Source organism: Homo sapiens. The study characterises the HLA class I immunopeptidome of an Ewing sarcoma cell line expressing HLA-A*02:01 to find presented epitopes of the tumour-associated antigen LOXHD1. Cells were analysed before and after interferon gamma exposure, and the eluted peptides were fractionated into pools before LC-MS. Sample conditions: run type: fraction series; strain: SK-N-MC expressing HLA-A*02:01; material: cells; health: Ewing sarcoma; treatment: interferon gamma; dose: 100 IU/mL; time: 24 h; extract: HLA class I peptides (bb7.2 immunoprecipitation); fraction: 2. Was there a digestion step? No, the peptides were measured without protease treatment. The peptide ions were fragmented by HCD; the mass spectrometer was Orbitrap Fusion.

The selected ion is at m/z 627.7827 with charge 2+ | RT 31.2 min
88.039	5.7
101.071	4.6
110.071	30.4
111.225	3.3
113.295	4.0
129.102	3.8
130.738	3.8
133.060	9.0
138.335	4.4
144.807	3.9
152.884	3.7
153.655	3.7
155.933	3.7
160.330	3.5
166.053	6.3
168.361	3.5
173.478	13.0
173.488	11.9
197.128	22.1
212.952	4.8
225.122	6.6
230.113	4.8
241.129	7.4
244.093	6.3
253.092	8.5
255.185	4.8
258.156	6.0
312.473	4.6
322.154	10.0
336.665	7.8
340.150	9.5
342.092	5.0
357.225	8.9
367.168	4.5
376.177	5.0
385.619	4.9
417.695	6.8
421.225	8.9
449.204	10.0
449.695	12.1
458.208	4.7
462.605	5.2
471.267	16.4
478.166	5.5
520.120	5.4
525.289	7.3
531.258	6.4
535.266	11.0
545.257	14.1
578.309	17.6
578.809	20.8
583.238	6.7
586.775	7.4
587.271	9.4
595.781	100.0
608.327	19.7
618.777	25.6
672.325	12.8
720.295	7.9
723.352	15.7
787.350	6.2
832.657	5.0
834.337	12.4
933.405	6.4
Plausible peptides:
  [Gln->pyro-Glu]-QLDQDHNVRM[Oxidation] (0.99)
Calculated monoisotopic mass: 1253.5459 Da
Error: +4.0 ppm
Bonds covered: 8 of 9
Observed mass: 1253.551 Da
Fragment ions: y1 +M[Oxidation] = 166.05, y2 +R = 322.15, y3 +V = 421.23, y4 +N = 535.27, y5 +H = 672.33, y5^2 = 336.67, y6 +D = 787.35, y7^2 +Q = 458.21, b2 +[Gln->pyro-Glu]-QL = 225.12, b3 +D = 340.15, b5 +QD = 583.24, b6 +H = 720.30, b7 +N = 834.34, b8 +V = 933.41, b9^2 +R = 545.26, y2-64 = 258.16, y3-64 = 357.23, y4-64 = 471.27, y5-64 = 608.33, y6-64 = 723.35, y7-18^2 = 449.20, y7-17^2 = 449.70, a2 = 197.13, precursor-64^2 = 595.78, precursor-18^2 = 618.78, D immonium = 88.04, Q immonium = 101.07, H immonium = 110.07